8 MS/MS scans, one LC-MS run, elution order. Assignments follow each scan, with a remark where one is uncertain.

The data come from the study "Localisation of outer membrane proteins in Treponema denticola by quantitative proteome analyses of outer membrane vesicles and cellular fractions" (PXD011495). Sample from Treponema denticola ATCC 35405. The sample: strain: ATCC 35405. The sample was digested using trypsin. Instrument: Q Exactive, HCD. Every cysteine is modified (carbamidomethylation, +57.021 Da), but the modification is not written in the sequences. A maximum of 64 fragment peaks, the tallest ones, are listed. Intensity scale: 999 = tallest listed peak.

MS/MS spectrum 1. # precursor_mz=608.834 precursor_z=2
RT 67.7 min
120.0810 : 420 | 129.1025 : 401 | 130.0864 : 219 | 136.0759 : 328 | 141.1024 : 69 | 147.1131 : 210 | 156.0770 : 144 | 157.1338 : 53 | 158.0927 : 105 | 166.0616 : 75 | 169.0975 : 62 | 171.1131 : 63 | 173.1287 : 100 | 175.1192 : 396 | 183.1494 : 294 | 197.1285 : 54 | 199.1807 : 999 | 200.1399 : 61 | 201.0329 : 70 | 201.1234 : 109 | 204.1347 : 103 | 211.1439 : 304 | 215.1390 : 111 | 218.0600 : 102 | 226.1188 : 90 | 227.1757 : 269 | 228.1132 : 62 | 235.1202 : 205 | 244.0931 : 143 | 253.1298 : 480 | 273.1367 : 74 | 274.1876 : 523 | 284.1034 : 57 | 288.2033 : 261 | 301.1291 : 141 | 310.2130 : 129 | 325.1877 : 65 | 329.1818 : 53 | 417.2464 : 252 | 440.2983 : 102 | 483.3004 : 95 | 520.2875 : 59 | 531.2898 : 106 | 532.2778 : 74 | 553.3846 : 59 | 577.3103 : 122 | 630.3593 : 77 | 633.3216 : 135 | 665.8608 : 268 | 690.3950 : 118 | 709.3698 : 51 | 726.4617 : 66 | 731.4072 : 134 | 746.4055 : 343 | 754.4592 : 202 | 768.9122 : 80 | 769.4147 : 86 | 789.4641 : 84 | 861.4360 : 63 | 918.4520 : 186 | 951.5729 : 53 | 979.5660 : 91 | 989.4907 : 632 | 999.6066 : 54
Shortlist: {"LIAGDLTDELR with an M+1 precursor": "99%"}
PTMs: none
Elemental formula: C52H90N14O19
Neutral mass: 1215.653 Da (M+1 peak)
Matched peaks: y1 at 175.1192; y2 at 288.2033; y3 at 417.2464; y4 at 532.2778; y5 at 633.3216; y6 at 746.4055; y7 at 861.4360; y8 at 918.4520; y9 at 989.4907; b2 at 227.1757; y1-NH3 at 158.0927; a2 at 199.1807; int. AGD at 244.0931

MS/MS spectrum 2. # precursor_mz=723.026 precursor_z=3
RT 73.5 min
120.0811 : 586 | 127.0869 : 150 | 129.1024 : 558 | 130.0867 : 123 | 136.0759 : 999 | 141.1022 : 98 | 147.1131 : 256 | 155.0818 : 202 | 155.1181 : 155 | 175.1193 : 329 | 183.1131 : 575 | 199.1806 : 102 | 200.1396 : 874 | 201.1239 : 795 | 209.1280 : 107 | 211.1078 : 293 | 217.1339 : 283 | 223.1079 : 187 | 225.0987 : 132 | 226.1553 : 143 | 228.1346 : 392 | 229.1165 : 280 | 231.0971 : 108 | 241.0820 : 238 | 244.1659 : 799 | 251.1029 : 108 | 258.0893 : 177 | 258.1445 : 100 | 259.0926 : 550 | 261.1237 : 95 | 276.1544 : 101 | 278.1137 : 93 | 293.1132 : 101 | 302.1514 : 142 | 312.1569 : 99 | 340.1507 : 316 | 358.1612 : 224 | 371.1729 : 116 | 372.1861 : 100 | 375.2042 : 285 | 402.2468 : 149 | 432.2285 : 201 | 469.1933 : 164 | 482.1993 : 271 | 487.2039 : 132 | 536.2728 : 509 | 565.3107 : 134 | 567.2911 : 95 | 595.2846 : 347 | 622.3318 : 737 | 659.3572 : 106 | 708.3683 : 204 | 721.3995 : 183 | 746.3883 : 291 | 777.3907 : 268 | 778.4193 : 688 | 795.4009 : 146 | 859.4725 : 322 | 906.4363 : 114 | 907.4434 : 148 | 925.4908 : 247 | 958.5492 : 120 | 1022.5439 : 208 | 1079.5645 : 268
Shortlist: {"HSQELLSYEGPFGVGYGVAR with an M+1 precursor": "99%"}
PTMs: none
Elemental formula: C98H144N26O30
Neutral mass: 2166.056 Da (M+1 peak)
Matched peaks: y1 at 175.1193; y4 at 402.2468; y5 at 565.3107; y6 at 622.3318; y7 at 721.3995; y8 at 778.4193; y9 at 925.4908; y10 at 1022.5439; y11 at 1079.5645; b2 at 225.0987; b4 at 482.1993; b5 at 595.2846; b6 at 708.3683; b7 at 795.4009; b7-H2O at 777.3907; a5 at 567.2911; int. GVA at 228.1346; int. GYG at 278.1137; int. GPF at 302.1514; immonium F at 120.0811; immonium Y at 136.0759

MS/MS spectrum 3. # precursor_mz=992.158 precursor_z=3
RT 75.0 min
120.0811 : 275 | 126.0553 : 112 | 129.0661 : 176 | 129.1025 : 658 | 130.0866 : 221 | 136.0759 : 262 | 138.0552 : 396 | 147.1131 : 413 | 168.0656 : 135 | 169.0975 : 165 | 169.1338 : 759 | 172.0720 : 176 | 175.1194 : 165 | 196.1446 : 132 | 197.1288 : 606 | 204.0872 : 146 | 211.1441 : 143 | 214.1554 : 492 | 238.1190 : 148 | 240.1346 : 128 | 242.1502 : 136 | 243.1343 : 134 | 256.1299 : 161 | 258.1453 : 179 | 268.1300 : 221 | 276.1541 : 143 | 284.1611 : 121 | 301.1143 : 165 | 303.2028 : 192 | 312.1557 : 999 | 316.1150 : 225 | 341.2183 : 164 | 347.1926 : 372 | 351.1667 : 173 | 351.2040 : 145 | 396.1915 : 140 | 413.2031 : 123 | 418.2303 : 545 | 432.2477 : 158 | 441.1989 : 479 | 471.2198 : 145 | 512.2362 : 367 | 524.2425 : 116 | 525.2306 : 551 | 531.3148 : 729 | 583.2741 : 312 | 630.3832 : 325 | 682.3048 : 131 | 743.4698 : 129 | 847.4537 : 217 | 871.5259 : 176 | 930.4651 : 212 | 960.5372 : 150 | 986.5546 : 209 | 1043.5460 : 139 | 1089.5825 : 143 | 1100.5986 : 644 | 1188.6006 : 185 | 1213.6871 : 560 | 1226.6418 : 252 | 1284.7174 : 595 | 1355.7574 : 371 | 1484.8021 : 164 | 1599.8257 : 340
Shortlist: {"QIGNELASNM[+15.9949]TETASAIHQ[+0.9840]ISTNIEGVK with an M+1 precursor": "90%"}
PTMs: oxidation on M10 and deamidation on Q19
Elemental formula: C123H205N35O48S
Neutral mass: 2973.452 Da (M+1 peak)
Matched peaks: y1 at 147.1131; y3 at 303.2028; y4 at 432.2477; y8 at 847.4537; y9 at 960.5372; y10 at 1089.5825; y11 at 1226.6418; b2 at 242.1502; y1-H2O at 129.1025; y1-NH3 at 130.0866; b4-NH3 at 396.1915; b5-H2O at 524.2425; b5-NH3 at 525.2306; a2 at 214.1554

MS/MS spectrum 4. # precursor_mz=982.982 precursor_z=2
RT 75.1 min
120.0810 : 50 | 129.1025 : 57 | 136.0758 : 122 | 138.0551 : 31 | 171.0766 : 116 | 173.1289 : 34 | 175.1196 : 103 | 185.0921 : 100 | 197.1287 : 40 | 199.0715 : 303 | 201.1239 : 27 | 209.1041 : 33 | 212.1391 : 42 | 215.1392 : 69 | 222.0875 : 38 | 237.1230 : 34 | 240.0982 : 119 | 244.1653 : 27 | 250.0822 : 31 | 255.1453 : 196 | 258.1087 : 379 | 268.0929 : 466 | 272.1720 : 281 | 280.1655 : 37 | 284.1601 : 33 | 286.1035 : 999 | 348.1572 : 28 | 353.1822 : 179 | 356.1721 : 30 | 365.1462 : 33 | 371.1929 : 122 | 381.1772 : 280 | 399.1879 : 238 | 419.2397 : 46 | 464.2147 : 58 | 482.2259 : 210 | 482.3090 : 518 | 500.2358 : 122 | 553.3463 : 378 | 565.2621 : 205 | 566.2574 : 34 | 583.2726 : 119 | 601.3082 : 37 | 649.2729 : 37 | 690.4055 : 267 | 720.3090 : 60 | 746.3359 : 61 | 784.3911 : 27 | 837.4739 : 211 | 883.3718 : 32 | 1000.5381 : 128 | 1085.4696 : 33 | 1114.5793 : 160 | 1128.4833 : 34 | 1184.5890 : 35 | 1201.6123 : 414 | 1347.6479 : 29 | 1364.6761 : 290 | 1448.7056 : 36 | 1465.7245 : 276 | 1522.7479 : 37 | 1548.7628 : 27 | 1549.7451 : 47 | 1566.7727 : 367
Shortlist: {"[+26.0157]-DGSITTYSNYFHAPIPR": "90%"}
PTMs: an acetaldehyde adduct on the N-terminus
Neutral mass: 1963.949 Da
Matched peaks: y1 at 175.1196; y2 at 272.1720; y4 at 482.3090; y5 at 553.3463; y6 at 690.4055; y7 at 837.4739; y8 at 1000.5381; y9 at 1114.5793; y10 at 1201.6123; y10++ at 601.3082; y11 at 1364.6761; y12 at 1465.7245; y13 at 1566.7727; b2 at 199.0715; b3 at 286.1035; b4 at 399.1879; b5 at 500.2358; b10 at 1128.4833; y2-NH3 at 255.1453; y10-NH3 at 1184.5890; y11-NH3 at 1347.6479; y12-NH3 at 1448.7056; y13-H2O at 1548.7628; y13-NH3 at 1549.7451; b3-H2O at 268.0929; b4-H2O at 381.1772; b5-H2O at 482.2259; b6-H2O at 583.2726; b7-H2O at 746.3359; a2 at 171.0766; a3 at 258.1087; a4 at 371.1929; int. SI-CO at 173.1289; int. IT-H2O at 197.1287; int. SI at 201.1239; int. HA at 209.1041; int. IT at 215.1392; int. FHA at 356.1721; int. YSN at 365.1462; int. HAPI at 419.2397; immonium F at 120.0810; immonium Y at 136.0758

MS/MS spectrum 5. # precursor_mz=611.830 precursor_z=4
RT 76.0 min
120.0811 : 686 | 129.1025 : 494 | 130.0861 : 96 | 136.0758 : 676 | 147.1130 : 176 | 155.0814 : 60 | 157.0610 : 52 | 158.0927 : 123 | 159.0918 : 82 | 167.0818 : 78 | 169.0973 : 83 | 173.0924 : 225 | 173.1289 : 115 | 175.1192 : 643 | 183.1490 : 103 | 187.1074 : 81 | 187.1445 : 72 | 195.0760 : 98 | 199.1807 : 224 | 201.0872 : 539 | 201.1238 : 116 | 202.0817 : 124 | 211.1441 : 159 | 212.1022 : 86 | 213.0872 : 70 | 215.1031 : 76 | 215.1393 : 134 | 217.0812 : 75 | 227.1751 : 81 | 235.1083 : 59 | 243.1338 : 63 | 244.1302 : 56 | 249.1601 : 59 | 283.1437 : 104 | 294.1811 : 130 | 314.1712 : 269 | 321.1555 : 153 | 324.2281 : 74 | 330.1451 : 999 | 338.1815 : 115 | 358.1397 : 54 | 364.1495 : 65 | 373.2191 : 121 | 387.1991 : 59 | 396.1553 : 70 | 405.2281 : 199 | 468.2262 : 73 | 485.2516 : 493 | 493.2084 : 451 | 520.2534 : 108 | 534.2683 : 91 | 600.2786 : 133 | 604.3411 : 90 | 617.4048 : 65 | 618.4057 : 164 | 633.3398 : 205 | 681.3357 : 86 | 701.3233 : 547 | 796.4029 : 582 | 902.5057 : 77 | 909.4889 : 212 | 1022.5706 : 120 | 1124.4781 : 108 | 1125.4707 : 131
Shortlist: not identified
Neutral mass: 2443.291 Da

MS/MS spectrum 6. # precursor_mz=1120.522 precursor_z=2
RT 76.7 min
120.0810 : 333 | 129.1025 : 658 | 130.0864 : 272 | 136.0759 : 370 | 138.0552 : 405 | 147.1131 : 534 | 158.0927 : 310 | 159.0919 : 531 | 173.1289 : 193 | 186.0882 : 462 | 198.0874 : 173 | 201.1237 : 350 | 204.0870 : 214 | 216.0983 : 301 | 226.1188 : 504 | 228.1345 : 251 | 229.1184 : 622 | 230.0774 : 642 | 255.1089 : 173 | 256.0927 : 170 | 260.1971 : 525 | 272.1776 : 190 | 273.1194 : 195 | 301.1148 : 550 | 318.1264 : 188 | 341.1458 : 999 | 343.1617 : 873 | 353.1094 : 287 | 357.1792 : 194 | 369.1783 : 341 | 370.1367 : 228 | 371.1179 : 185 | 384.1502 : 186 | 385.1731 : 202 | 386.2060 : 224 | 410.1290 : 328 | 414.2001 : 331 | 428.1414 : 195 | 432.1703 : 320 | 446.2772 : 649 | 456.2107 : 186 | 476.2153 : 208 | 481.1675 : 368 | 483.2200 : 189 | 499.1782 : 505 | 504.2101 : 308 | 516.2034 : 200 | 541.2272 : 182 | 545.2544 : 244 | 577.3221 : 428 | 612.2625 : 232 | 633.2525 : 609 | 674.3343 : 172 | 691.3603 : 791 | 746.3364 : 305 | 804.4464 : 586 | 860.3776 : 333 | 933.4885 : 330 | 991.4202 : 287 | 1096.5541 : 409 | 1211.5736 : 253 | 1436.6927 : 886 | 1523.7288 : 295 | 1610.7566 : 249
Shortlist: {"IDNASGASSPQDYELNMWLK with an M+1 precursor": "99%"}
PTMs: none
Elemental formula: C97H147N25O34S
Neutral mass: 2239.029 Da (M+1 peak)
Matched peaks: y1 at 147.1131; y2 at 260.1971; y3 at 446.2772; y4 at 577.3221; y5 at 691.3603; y6 at 804.4464; y7 at 933.4885; y8 at 1096.5541; y9 at 1211.5736; y11 at 1436.6927; y12 at 1523.7288; y13 at 1610.7566; b2 at 229.1184; b3 at 343.1617; b4 at 414.2001; y1-H2O at 129.1025; y1-NH3 at 130.0864; y5-NH3 at 674.3343; b5-H2O at 483.2200; b6-NH3 at 541.2272; b7-NH3 at 612.2625; a2 at 201.1237; a4 at 386.2060; int. NA-CO at 158.0927; int. NA at 186.0882; int. ASG-H2O at 198.0874; int. ASG at 216.0983; int. PQ at 226.1188; int. LN at 228.1345; int. DN at 230.0774; int. NAS-H2O at 255.1089; int. NAS at 273.1194; int. DNA at 301.1148; int. MW at 318.1264; int. PQD at 341.1458; int. ELN at 357.1792; int. NMW at 432.1703; int. PQDY at 504.2101; int. LNMW at 545.2544; int. PQDYE at 633.2525; int. PQDYEL at 746.3364; immonium Y at 136.0759; immonium W at 159.0919

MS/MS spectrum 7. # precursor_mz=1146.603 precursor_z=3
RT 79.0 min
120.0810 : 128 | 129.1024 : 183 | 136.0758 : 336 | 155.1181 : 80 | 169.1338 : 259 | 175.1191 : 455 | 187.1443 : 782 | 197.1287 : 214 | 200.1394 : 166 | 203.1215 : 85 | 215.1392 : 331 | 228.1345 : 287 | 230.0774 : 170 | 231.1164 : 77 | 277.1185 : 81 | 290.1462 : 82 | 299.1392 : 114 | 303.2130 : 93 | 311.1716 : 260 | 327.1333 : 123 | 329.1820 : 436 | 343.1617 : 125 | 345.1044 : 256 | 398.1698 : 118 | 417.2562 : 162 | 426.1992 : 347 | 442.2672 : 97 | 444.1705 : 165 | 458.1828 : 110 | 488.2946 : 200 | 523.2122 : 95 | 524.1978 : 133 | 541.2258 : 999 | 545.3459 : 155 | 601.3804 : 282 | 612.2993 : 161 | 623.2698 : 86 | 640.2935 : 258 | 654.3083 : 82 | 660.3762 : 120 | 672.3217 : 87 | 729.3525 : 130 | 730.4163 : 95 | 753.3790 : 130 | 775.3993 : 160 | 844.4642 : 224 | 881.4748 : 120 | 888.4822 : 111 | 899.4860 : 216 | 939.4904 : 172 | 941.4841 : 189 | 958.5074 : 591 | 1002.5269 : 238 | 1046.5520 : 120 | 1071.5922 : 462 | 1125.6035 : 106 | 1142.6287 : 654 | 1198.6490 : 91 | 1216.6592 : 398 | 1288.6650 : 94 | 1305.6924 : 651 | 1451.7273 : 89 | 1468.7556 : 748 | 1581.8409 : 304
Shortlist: {"TINLDDKVFGLPVNDDVIYYAINNELANKR with an M+1 precursor": "98%"}
PTMs: none
Elemental formula: C154H242N40O49
Neutral mass: 3436.787 Da (M+1 peak)
Matched peaks: y1 at 175.1191; y2 at 303.2130; y3 at 417.2562; y4 at 488.2946; y5 at 601.3804; y6 at 730.4163; y7 at 844.4642; y8 at 958.5074; y9 at 1071.5922; y10 at 1142.6287; y11 at 1305.6924; y12 at 1468.7556; y13 at 1581.8409; b2 at 215.1392; b3 at 329.1820; b4 at 442.2672; b6 at 672.3217; b8 at 899.4860; b9 at 1046.5520; b11 at 1216.6592; y8-NH3 at 941.4841; y10-NH3 at 1125.6035; y11-NH3 at 1288.6650; y12-NH3 at 1451.7273; b2-H2O at 197.1287; b3-H2O at 311.1716; b6-H2O at 654.3083; b8-H2O at 881.4748; b11-H2O at 1198.6490; a2 at 187.1443; int. IN-CO at 200.1394; int. IN at 228.1345; int. ND at 230.0774; int. YY-CO at 299.1392; int. YY at 327.1333; int. NLD at 343.1617; int. NDD at 345.1044; int. YYA at 398.1698; int. PVND at 426.1992; int. VNDD at 444.1705; int. PVNDD at 541.2258; int. PVNDDV at 640.2935; immonium F at 120.0810; immonium Y at 136.0758

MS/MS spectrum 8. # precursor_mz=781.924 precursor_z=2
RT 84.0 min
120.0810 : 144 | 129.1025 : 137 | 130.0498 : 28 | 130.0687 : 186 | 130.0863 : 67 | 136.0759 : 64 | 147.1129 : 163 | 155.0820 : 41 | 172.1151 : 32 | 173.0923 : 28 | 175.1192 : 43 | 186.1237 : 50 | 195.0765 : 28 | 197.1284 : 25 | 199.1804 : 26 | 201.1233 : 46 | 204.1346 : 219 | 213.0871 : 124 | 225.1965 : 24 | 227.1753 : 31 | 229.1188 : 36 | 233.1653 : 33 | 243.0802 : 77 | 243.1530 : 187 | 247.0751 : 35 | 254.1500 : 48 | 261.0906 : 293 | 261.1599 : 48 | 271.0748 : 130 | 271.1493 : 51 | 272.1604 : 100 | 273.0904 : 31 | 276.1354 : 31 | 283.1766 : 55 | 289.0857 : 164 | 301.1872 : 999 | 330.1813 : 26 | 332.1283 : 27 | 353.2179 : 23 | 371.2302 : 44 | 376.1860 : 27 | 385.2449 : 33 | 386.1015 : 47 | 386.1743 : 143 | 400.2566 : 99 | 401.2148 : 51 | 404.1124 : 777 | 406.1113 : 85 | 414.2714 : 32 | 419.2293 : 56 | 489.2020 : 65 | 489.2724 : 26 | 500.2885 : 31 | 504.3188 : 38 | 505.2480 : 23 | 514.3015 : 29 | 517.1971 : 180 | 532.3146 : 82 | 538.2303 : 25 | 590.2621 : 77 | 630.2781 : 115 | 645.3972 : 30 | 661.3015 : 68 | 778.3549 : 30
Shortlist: {"[+26.0157]-IMDFGAFVEILPGK": "90%"}
PTMs: an acetaldehyde adduct on the N-terminus
Neutral mass: 1561.833 Da
Matched peaks: y1 at 147.1129; y2 at 204.1346; y3 at 301.1872; y4 at 414.2714; b2 at 271.1493; b3 at 386.1743; b5 at 590.2621; b6 at 661.3015; y1-H2O at 129.1025; y1-NH3 at 130.0863; y2-H2O at 186.1237; y3-H2O at 283.1766; a2 at 243.1530; int. FGA at 276.1354; int. FVE at 376.1860; int. FVEI at 489.2724; immonium F at 120.0810